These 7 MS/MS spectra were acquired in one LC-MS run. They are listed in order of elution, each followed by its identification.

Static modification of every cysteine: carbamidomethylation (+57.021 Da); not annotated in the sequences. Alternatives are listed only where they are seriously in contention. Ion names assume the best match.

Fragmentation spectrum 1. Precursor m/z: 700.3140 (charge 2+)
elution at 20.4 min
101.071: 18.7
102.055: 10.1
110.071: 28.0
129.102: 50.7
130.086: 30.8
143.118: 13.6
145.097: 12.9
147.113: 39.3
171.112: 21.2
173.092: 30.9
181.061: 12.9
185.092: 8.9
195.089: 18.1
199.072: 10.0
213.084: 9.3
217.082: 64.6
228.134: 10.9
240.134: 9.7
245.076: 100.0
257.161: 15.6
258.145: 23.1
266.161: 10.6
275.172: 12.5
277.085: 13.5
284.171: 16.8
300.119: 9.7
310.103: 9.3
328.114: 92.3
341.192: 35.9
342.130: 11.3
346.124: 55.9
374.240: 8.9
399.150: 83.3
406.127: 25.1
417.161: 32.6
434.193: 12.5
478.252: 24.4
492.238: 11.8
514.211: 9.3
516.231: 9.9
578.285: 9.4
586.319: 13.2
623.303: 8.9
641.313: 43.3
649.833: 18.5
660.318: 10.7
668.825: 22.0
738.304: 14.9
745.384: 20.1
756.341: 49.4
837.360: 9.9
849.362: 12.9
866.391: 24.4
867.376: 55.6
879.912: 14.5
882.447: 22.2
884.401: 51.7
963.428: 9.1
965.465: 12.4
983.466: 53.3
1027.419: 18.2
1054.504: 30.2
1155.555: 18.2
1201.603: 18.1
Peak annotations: 147.113 -> y1 | 284.171 -> y2 | 341.192 -> y3 | 478.252 -> y4 | 641.313 -> y5 | 756.341 -> y6 | 884.401 -> y7 | 983.466 -> y8 | 492.238 -> y8++ | 1054.504 -> y9 | 1155.555 -> y10 | 578.285 -> y10++ | 245.076 -> b2 | 346.124 -> b3 | 417.161 -> b4 | 516.231 -> b5 | 129.102 -> y1-H2O | 130.086 -> y1-NH3 | 266.161 -> y2-H2O | 866.391 -> y7-H2O | 867.376 -> y7-NH3 | 434.193 -> y7-NH3++ | 965.465 -> y8-H2O | 328.114 -> b3-H2O | 399.150 -> b4-H2O | 217.082 -> a2 | 143.118 -> int AV-CO | 145.097 -> int TA-CO | 171.112 -> int AV | 173.092 -> int TA | 195.089 -> int HG | 228.134 -> int VQ | 101.071 -> immonium Q | 102.055 -> immonium E | 110.071 -> immonium H
Matches:
* DETAVQDYHGHK (99%)
Cleavages seen: 10 of 11
Protein: Prolyl endopeptidase (PREP, P48147)
Organism: Homo sapiens
Probable co-eluting peptide: M[Oxidation]EELHNQEVQK, 2+, precursor 700.83. Ions: 275.172 -> y2 | 277.085 -> b2 | 374.240 -> y3 | 406.127 -> b3 | 745.384 -> y6 | 882.447 -> y7 | 1027.419 -> b8

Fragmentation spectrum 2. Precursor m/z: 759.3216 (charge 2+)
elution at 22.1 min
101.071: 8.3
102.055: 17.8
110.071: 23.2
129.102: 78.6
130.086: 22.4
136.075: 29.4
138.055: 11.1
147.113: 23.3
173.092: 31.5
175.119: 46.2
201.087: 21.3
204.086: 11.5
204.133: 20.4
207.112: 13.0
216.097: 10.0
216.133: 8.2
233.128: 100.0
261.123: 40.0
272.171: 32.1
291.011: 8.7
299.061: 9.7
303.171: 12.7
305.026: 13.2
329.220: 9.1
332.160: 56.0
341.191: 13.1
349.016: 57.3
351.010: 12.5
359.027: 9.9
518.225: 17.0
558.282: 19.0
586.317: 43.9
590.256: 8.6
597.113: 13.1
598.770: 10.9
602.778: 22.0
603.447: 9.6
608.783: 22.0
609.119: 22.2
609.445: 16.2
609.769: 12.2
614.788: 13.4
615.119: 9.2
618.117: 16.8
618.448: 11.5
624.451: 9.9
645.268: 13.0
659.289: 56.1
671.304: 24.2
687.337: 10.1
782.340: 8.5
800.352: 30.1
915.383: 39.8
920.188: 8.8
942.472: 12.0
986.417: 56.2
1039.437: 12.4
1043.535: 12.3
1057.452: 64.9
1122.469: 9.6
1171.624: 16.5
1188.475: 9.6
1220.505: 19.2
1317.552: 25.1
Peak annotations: 147.113 -> y1 | 341.191 -> y3 | 671.304 -> y7 | 800.352 -> y8 | 915.383 -> y9 | 986.417 -> y10 | 1057.452 -> y11 | 659.289 -> y13++ | 201.087 -> b2 | 129.102 -> y1-H2O | 130.086 -> y1-NH3 | 782.340 -> y8-H2O | 1039.437 -> y11-H2O | 173.092 -> a2 | 332.160 -> int PYA | 518.225 -> int PYAAD | 102.055 -> immonium E | 110.071 -> immonium H | 136.075 -> immonium Y
Matches:
* AEPYAADEGSGEGHK (90%)
Cleavages seen: 8 of 14
Protein: Ubiquitin carboxyl-terminal hydrolase 47 (USP47, Q96K76)
Organism: Homo sapiens

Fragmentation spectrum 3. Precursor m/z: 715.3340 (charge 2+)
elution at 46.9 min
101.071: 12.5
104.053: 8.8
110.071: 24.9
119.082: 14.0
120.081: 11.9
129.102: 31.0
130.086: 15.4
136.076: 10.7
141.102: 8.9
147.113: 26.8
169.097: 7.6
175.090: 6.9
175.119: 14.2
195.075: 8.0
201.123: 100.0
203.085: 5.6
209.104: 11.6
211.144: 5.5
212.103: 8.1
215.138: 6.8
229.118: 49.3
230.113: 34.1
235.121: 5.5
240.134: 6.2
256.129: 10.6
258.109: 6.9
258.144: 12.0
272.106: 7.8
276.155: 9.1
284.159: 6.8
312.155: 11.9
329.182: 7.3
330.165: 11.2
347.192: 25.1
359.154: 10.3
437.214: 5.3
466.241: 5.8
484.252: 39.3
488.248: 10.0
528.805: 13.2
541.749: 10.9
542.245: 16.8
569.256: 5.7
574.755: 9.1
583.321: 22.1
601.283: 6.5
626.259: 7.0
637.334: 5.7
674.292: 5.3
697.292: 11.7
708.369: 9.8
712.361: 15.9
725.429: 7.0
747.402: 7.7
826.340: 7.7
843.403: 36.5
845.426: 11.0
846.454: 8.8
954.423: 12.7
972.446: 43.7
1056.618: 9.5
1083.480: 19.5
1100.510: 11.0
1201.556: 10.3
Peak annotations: 147.113 -> y1 | 276.155 -> y2 | 347.192 -> y3 | 484.252 -> y4 | 583.321 -> y5 | 712.361 -> y6 | 843.403 -> y7 | 972.446 -> y8 | 1100.510 -> y9 | 1201.556 -> y10 | 601.283 -> y10++ | 229.118 -> b2 | 330.165 -> b3 | 1083.480 -> b9 | 542.245 -> b9++ | 129.102 -> y1-H2O | 130.086 -> y1-NH3 | 258.144 -> y2-H2O | 329.182 -> y3-H2O | 466.241 -> y4-H2O | 954.423 -> y8-H2O | 541.749 -> y9-H2O++ | 312.155 -> b3-H2O | 569.256 -> b5-H2O | 201.123 -> a2 | 209.104 -> int HA | 212.103 -> int TQ-H2O | 215.138 -> int LT | 230.113 -> int TQ | 258.109 -> int QE | 359.154 -> int TQE | 437.214 -> int EVHA | 101.071 -> immonium Q | 104.053 -> immonium M | 110.071 -> immonium H
Matches:
* DLTQEMEVHAEK (99%)
Cleavages seen: 10 of 11
Protein: Utrophin (UTRN, P46939)
Organism: Homo sapiens

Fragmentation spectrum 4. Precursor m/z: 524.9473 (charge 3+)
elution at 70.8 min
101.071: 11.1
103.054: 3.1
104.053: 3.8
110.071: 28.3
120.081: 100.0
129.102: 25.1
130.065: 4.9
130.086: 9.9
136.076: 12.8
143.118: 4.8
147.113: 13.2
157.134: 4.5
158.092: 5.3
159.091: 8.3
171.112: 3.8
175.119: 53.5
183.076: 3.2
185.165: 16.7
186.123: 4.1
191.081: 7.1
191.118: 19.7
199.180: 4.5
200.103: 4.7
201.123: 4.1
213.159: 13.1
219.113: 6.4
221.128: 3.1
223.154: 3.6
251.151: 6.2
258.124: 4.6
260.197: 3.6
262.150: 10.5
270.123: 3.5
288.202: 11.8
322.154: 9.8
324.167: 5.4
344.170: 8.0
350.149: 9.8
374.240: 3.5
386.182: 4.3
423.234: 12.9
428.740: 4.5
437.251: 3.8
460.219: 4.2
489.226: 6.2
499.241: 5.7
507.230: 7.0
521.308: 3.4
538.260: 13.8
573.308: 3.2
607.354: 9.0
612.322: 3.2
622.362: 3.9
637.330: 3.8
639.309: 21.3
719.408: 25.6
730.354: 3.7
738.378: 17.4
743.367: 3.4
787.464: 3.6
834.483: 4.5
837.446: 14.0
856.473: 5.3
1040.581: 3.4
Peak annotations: 147.113 -> y1 | 260.197 -> y2 | 374.240 -> y3 | 521.308 -> y4 | 719.408 -> y6 | 856.473 -> y7 | 428.740 -> y7++ | 1040.581 -> y9 | 219.113 -> b2 | 129.102 -> y1-H2O | 130.086 -> y1-NH3 | 191.118 -> a2 | 386.182 -> int AQW | 460.219 -> int PTFN | 101.071 -> immonium Q | 110.071 -> immonium H | 120.081 -> immonium F | 159.091 -> immonium W
Matches:
* FAQWAIHPTFNLK (99%)
Cleavages seen: 8 of 12
Protein: E3 ubiquitin-protein ligase RNF135 (RNF135, Q8IUD6)
Organism: Homo sapiens
Probable co-eluting peptide: VSHLLGINVTDFTR, 3+, precursor 524.62. Ions: 175.119 -> y1 | 324.167 -> b3 | 423.234 -> y3 | 437.251 -> b4 | 538.260 -> y4 | 607.354 -> b6 | 639.309 -> y5 | 738.378 -> y6 | 834.483 -> b8

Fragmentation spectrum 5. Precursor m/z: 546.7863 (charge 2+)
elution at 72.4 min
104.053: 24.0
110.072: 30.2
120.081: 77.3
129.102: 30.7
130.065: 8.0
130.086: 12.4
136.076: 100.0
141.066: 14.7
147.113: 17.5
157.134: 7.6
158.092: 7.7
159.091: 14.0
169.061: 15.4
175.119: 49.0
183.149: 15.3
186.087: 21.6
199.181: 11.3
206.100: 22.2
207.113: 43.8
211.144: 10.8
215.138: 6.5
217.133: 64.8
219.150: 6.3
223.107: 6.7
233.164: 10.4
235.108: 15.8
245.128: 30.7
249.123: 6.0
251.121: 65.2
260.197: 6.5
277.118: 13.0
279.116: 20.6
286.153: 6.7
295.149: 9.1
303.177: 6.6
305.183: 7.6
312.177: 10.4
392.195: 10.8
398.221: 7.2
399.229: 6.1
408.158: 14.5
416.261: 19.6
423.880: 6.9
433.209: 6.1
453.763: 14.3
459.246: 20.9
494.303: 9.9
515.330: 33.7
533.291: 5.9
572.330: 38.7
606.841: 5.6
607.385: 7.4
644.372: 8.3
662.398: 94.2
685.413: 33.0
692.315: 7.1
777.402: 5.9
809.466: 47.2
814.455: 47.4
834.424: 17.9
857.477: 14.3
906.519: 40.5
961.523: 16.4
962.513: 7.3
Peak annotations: 175.119 -> y1 | 312.177 -> y2 | 459.246 -> y3 | 572.330 -> y4 | 685.413 -> y5 | 814.455 -> y6 | 961.523 -> y7 | 279.116 -> b2 | 408.158 -> b3 | 158.092 -> y1-NH3 | 295.149 -> y2-NH3 | 251.121 -> a2 | 398.221 -> int LFH | 104.053 -> immonium M | 110.072 -> immonium H | 120.081 -> immonium F
Matches:
* MFEILFHR (99%)
Cleavages seen: 7 of 7
Protein: Zinc finger and BTB domain-containing protein 16 (ZBTB16, Q05516)
Organism: Homo sapiens

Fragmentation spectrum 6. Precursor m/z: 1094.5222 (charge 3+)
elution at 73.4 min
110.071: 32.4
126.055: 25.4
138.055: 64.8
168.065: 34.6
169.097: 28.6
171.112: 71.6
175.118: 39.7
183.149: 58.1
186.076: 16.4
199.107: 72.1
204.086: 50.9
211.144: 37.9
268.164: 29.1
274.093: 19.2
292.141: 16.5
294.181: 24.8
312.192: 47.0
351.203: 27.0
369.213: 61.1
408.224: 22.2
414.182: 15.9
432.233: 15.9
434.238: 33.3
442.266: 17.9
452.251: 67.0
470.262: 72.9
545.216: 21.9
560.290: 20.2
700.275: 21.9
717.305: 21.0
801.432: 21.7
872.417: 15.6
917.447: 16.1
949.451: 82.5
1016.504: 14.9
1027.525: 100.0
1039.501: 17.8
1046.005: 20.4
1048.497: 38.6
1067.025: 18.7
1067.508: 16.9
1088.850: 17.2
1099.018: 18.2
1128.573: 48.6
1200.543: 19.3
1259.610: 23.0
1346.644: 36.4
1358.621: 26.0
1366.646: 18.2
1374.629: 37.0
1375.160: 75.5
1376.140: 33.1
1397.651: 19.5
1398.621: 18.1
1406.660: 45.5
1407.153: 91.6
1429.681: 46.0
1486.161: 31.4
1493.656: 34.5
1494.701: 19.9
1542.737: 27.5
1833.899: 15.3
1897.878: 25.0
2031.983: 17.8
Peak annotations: 175.118 -> y1 | 432.233 -> y3 | 560.290 -> y4 | 801.432 -> y6 | 1027.525 -> y8 | 1128.573 -> y9 | 1259.610 -> y10 | 1346.644 -> y11 | 1493.656 -> y12 | 872.417 -> y14++ | 1897.878 -> y16 | 949.451 -> y16++ | 1048.497 -> y18++ | 1099.018 -> y19++ | 1406.660 -> y25++ | 199.107 -> b2 | 312.192 -> b3 | 369.213 -> b4 | 470.262 -> b5 | 1429.681 -> y12-CH4SO | 1833.899 -> y16-CH4SO | 917.447 -> y16-CH4SO++ | 2031.983 -> y18-CH4SO | 1016.504 -> y18-CH4SO++ | 1039.501 -> y18-H2O++ | 1067.025 -> y19-CH4SO++ | 1397.651 -> y25-H2O++ | 294.181 -> b3-H2O | 351.203 -> b4-H2O | 452.251 -> b5-H2O | 1067.508 -> b11-H2O | 1366.646 -> b14-H2O | 171.112 -> a2 | 442.266 -> a5 | 1088.850 -> parent-NH3+++ | 169.097 -> int PA | 183.149 -> int PI-CO | 211.144 -> int PI | 268.164 -> int PIG | 292.141 -> int PGH | 545.216 -> int PAMNM | 110.071 -> immonium H | 1407.153 -> y25++ isotope
Matches:
* TPIGTPAMNMATPTPGHIM[Oxidation]SMTPEQLQAWR (99%)
Cleavages seen: 17 of 29
Protein: Splicing factor 3B subunit 1 (SF3B1, O75533)
Organism: Homo sapiens

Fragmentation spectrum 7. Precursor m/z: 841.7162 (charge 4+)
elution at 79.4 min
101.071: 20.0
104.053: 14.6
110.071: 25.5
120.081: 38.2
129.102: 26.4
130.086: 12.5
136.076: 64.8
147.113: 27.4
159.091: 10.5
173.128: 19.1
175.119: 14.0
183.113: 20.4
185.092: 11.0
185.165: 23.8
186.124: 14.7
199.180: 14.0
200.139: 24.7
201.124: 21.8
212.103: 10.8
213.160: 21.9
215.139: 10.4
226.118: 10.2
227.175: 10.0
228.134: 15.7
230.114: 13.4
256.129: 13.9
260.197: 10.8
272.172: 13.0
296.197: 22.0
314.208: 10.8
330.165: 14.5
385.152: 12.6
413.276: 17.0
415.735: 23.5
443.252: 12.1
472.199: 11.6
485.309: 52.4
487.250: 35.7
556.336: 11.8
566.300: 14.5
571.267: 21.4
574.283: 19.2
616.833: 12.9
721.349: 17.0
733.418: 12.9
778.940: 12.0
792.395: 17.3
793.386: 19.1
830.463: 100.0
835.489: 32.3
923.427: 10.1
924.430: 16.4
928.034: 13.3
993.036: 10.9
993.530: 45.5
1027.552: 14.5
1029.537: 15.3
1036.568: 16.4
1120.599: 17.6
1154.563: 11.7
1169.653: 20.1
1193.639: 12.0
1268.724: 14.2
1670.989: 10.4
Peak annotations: 147.113 -> y1 | 260.197 -> y2 | 733.418 -> y7 | 830.463 -> y8 | 415.735 -> y8++ | 993.530 -> y9 | 1193.639 -> y11 | 330.165 -> b3 | 443.252 -> b4 | 556.336 -> b5 | 778.940 -> b14++ | 835.489 -> b15++ | 993.036 -> b18++ | 1036.568 -> b19++ | 129.102 -> y1-H2O | 130.086 -> y1-NH3 | 1027.552 -> b19-H2O++ | 1120.599 -> b21-H2O++ | 101.071 -> immonium Q | 104.053 -> immonium M | 110.071 -> immonium H | 136.076 -> immonium Y
Matches:
* TDLLLVNHKPSPQIIPSMSVSIYPSSAEVLK (90%)
Cleavages seen: 13 of 30
Protein: Lysine-specific demethylase 6A (KDM6A, O15550)
Organism: Homo sapiens
Probable co-eluting peptide: VTLVVGASQDIIPQLK, 2+, precursor 841.00. Ions: 201.124 -> b2 | 314.208 -> b3 | 413.276 -> b4 | 485.309 -> y4 | 1169.653 -> y11 | 1268.724 -> y12

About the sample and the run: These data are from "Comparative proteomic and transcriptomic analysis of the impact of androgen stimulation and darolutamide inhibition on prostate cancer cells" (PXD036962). This sample is of Homo sapiens origin. Sample conditions: strain: VCaP; material: prostate cancer cell line. The sample was digested using trypsin. Precursors were fragmented using HCD; instrument: Q Exactive Plus.